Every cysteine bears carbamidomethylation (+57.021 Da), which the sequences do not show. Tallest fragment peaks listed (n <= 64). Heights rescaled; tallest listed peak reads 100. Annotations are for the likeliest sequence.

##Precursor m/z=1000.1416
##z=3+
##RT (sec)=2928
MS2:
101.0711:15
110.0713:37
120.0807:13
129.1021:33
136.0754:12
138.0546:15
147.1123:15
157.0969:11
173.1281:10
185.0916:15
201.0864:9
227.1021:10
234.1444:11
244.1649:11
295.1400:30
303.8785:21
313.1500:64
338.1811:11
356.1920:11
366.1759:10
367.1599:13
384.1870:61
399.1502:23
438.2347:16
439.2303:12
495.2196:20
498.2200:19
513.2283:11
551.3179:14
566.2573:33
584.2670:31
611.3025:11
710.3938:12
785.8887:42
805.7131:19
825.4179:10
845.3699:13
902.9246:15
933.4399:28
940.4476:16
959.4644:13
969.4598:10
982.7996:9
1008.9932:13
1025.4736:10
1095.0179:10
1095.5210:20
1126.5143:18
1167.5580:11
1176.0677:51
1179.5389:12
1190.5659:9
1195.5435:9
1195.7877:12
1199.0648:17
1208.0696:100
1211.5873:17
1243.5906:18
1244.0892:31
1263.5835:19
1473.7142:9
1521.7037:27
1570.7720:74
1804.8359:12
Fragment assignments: 147.11 (y1+), 234.14 (y2+), 438.23 (y4+), 551.32 (y5+), 1025.47 (y9+), 1126.51 (y10+), 1263.58 (y11+), 1473.71 (y13+), 1570.77 (y14+), 785.89 (y14++), 1804.84 (y16+), 902.92 (y16++), 959.46 (y17++), 1008.99 (y18++), 1095.02 (y20++), 1208.07 (y22++), 1243.59 (y23++), 933.44 (y26+++), 201.09 (b2+), 513.23 (b5+), 584.27 (b6+), 129.10 (y1-H2O+), 1176.07 (y22-CH4SO++), 1199.06 (y22-H2O++), 1211.59 (y23-CH4SO++), 367.16 (b4-H2O+), 495.22 (b5-H2O+), 566.26 (b6-H2O+), 157.10 (int PS-CO), 185.09 (int PS), 227.10 (int PE), 295.14 (int PSQ-H2O), 313.15 (int PSQ), 384.19 (int APSQ), 399.15 (int PEGD), 439.23 (int LHTS), 498.22 (int PEGDV), 611.30 (int PEGDVI), 101.07 (Imm-Q), 110.07 (Imm-H), 120.08 (Imm-F), 1095.52 (y20++ isotope), 1244.09 (y23++ isotope)
Peptide call: EAPSQAPEGDVISM(+15.99)PPLHTSEEELGFSK - 0.99
Modifications: oxidation on M14 | Molecular formula: C129H200N32O48S | Precursor error: +3.9 ppm | Cleavages seen: 16 of 27 | Precursor neutral mass: 2997.403 Da

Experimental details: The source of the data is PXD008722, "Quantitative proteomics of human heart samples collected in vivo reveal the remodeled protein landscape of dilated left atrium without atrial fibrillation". Origin (species): Homo sapiens. The sample: material: right atrium biopsy; clinical group: mitral valve regurgitation; fraction: 4. Proteins were cut into peptides with trypsin. Fragmentation by HCD; spectra measured on Q Exactive.